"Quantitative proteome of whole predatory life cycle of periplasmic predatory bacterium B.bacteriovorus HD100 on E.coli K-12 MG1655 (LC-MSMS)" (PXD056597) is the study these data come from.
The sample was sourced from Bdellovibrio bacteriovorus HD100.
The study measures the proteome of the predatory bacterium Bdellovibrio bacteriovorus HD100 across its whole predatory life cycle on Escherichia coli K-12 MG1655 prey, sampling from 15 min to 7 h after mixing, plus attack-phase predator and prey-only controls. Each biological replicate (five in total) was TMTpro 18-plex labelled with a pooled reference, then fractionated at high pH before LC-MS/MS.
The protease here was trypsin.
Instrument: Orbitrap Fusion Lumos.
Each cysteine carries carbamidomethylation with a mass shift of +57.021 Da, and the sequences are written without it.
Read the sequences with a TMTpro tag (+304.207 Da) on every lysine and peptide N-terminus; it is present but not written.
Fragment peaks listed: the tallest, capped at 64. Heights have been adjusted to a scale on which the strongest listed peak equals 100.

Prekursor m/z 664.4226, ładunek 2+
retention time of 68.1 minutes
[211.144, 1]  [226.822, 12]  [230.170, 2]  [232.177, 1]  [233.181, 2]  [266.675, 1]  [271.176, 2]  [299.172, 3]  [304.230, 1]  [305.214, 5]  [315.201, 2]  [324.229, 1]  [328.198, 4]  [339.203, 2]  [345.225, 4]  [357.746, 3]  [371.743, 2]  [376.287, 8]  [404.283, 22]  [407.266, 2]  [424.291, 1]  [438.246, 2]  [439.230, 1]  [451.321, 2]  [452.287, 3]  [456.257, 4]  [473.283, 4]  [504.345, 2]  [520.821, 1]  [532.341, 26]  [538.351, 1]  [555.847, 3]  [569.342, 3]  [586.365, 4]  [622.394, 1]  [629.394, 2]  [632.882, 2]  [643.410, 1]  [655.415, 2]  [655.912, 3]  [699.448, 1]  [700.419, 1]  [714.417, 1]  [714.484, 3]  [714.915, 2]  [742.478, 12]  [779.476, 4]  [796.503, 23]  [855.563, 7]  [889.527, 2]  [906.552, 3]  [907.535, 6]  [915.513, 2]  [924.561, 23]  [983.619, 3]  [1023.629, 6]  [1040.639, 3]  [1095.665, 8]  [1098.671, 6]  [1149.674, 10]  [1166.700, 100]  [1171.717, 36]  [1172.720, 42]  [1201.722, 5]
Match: VQPIIQGLR, confident, 99%
Molecular formula: C54[13C]7H107N15[15N]2O15
Monoisotopic mass: 1326.8308 Da
Mass error: -0.1 ppm
Bonds covered: 7 of 8
Protein: Membrane protein insertase YidC (yidC, Q6MGL3)
Species: Bdellovibrio bacteriovorus
Neutral mass: 1326.831 Da
Order not fixed by the main ion series: L8-R9
Assigned peaks: y2-NH3 = 271.176, internal IQG = 299.172, tag ion = 305.214, internal PII = 324.229, y3-NH3 = 328.198, internal QPI = 339.203, y3 = 345.225, a1 = 376.287, b1 = 404.283, internal QPII = 452.287, y4-NH3 = 456.257, y4 = 473.283, a2 = 504.345, b2 = 532.341, y5-NH3 = 569.342, y5 = 586.365, internal PIIQGL = 622.394, b3 = 629.394, p-H2O++ = 655.415, p-NH3++ = 655.912, y6 = 699.448, a4 = 714.484, b4 = 742.478, y7-NH3 = 779.476, y7 = 796.503, b5 = 855.563, y8-NH3 = 907.535, y8 = 924.561, b6 = 983.619, b7 = 1040.639